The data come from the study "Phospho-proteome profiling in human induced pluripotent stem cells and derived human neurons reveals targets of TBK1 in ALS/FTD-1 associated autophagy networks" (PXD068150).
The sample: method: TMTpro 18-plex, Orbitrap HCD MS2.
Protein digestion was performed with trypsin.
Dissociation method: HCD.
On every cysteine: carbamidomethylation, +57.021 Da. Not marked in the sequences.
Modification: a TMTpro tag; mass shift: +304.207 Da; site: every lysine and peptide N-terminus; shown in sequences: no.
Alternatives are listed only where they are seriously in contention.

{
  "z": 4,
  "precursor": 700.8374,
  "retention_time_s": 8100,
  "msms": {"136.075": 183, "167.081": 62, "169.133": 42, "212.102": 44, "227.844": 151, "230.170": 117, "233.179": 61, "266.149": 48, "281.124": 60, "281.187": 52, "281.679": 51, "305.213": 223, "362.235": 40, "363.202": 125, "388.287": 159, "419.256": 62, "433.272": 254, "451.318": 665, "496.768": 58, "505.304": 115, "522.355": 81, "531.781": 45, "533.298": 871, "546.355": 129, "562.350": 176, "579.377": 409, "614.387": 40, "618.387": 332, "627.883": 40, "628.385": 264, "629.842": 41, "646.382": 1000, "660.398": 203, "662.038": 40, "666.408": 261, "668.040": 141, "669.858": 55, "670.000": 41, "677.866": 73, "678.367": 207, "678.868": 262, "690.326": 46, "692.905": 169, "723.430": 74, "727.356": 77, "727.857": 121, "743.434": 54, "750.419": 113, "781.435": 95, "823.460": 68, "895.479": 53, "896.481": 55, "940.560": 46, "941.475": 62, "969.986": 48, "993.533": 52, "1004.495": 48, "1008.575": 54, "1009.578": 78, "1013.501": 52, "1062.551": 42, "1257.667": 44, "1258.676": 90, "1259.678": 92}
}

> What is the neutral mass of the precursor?
The m/z less the proton mass (1.00728), all multiplied by 4, is 2799.320 Da.

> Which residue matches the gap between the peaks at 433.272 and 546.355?
Observed 113.083, residue mass 113.084, matched to leucine or isoleucine (L/I).

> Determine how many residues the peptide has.
15 residues.

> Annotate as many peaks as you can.
y1 = 451.318, y2 = 579.377, y3 = 666.408, y4 = 723.430, b1 = 433.272, b2 = 546.355, b3 = 660.398, b4 = 823.460, b5++ = 628.385, b6++ = 692.905, b7++ = 750.419, y2-NH3 = 562.350, y2-NH3++ = 281.679, Y immonium = 136.075, intact tag = 305.213

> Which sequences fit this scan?
QINYKEDS[Phospho]ES[Phospho]DGSQK
Probability correct: 0.98